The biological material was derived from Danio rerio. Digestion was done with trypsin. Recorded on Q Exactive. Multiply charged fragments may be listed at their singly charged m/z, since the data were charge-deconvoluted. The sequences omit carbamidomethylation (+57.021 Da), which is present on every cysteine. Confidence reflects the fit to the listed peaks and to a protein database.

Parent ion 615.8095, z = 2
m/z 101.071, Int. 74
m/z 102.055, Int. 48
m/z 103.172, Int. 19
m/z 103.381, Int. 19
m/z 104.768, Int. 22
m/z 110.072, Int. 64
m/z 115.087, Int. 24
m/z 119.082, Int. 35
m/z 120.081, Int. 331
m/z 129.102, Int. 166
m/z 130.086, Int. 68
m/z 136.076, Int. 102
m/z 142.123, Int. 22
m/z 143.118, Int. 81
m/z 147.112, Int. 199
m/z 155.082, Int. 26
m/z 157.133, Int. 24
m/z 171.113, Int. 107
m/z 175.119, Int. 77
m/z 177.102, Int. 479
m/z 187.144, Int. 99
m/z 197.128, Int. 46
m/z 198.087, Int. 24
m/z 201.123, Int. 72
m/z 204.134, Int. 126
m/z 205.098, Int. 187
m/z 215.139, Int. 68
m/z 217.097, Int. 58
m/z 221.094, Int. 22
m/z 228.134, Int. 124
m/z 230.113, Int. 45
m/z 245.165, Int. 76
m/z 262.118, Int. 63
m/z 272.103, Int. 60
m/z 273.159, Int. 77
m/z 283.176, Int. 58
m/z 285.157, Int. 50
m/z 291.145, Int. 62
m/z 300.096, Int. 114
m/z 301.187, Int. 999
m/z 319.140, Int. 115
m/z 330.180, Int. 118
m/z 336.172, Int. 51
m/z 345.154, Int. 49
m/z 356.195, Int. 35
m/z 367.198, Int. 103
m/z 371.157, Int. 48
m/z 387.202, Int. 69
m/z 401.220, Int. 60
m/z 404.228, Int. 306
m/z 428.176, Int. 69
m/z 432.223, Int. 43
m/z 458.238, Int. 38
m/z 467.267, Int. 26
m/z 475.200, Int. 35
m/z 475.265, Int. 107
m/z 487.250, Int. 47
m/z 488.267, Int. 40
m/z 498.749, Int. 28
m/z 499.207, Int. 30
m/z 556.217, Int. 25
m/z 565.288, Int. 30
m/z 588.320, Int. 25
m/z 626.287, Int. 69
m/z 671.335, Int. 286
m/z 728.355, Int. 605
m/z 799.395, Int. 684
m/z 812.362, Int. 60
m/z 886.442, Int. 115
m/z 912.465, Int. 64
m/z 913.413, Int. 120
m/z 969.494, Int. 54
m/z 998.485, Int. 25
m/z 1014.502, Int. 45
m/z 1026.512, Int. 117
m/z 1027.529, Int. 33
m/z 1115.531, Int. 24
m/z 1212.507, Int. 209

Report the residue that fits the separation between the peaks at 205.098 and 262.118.
The interval measures 57.020 and matches glycine (G), residue mass 57.021.

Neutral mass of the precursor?
In daltons, 1229.604, from (m/z − 1.00728) × 2.

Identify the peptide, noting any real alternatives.
- GFGGLAGPSGEPGK (0.99)

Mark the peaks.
{"Imm-E": 102.055, "Imm-F": 120.081, "y1-18": 129.102, "y1-17": 130.086, "internal GL-28": 143.118, "y1": 147.112, "internal GP": 155.082, "internal GL": 171.113, "a2": 177.102, "y2": 204.134, "b2": 205.098, "internal GGL": 228.134, "b3": 262.118, "y3-18": 283.176, "a4": 291.145, "y3": 301.187, "b4": 319.140, "y7^2+": 336.172, "internal PSGE": 371.157, "a5": 404.228, "b5": 432.223, "y5": 487.250, "y7": 671.335, "y8": 728.355, "y9": 799.395, "y10": 912.465, "y11": 969.494, "y12": 1026.512}

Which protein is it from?
Collagen, type I, alpha 1b precursor (col1a1b, Q6PEI9), residues 958 to 971.

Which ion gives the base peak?
m/z 301.187 is identified as y3, representing the last 3 residues (PGK), charge 1+.